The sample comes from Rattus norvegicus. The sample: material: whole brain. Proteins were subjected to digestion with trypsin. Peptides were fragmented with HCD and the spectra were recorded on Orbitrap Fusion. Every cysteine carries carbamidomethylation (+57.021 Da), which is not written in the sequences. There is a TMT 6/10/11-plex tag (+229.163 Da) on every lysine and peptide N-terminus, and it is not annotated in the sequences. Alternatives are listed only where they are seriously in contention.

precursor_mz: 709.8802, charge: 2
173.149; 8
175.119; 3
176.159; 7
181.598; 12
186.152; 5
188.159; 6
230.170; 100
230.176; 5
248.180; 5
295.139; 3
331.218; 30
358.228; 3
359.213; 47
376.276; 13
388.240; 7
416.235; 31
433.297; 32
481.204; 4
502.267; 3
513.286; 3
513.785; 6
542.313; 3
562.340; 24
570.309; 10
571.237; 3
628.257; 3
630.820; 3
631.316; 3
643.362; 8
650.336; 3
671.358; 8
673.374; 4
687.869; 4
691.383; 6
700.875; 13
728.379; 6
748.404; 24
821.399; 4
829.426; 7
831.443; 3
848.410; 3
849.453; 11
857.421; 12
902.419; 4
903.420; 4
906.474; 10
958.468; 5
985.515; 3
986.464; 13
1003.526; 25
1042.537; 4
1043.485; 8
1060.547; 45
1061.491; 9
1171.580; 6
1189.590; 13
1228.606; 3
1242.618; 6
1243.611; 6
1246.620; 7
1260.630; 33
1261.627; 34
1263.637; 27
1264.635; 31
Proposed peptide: EGPGTGEEGK
Reliability: high, 99%
Alternatives: none
Modified residues: only the fixed ones; Elemental formula: C54[13C]8H101N13[15N]2O22; Calculated monoisotopic mass: 1417.7455 Da; Backbone bonds with an ion: 9 of 9; Protein match: Exocyst complex component 8 (Exoc8, O54924); Position in protein: 140-149; Organism: Rattus norvegicus; Neutral mass: 1417.746 Da
Fragment matches:
230.17: whole tag
331.22: a1
359.21: b1
376.28: y1
388.24: a2
416.24: b2
433.30: y2
502.27: y8^2
513.29: b3
542.31: a4
562.34: y3
570.31: b4
571.24: PGTGEE internal
643.36: a5
671.36: b5
673.37: y4-18
691.38: y4
700.88: parent-18^2
728.38: b6
748.40: y5
829.43: a7
831.44: y6-18
849.45: y6
857.42: b7
906.47: y7
958.47: a8
985.52: y8-18
986.46: b8
1003.53: y8
1042.54: y9-18
1043.49: b9
1060.55: y9